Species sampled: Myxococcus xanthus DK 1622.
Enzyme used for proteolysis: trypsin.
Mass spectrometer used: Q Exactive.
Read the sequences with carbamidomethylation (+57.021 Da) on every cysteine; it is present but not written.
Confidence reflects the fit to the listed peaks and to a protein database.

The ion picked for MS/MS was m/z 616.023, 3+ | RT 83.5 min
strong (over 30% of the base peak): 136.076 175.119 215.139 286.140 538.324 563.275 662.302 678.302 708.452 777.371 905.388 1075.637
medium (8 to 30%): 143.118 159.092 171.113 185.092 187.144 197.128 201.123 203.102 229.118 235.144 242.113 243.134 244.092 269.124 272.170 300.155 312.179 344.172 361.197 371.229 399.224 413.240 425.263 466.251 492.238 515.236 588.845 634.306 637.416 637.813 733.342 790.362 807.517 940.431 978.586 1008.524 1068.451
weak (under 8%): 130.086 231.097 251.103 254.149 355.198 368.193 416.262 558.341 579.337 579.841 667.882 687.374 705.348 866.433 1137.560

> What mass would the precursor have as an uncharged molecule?
1845.047 Da, from (m/z − 1.00728) × 3.

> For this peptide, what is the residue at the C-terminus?
Arginine [R].

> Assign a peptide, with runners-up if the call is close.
{"VADLLGTTPGNVAVLLHR": "secure"}

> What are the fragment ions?
286.140 (b3), 538.324 (y10++), 1075.637 (y10), 708.452 (y6), 175.119 (y1), 171.113 (b2), 143.118 (a2), 637.416 (y5), 300.155 (int(ADL)), 399.224 (b4), 588.845 (y11++), 371.229 (a4), 425.263 (y3), 269.124 (int(PGN)), 312.179 (y2), 807.517 (y7), 978.586 (y9), 413.240 (int(ADLL)), 667.882 (y13++), 579.841 (y11-H2O++), 368.193 (int(PGNV))
Looks chimeric with: RDWGFAGDYVDAMWR, 3+, precursor 615.61. Ions: 361.197 (y2), 492.238 (y3), 515.236 (b4), 563.275 (y4), 662.302 (b5), 678.302 (y5), 733.342 (b6), 777.371 (y6), 790.362 (b7), 905.388 (b8), 940.431 (y7), 1068.451 (b9)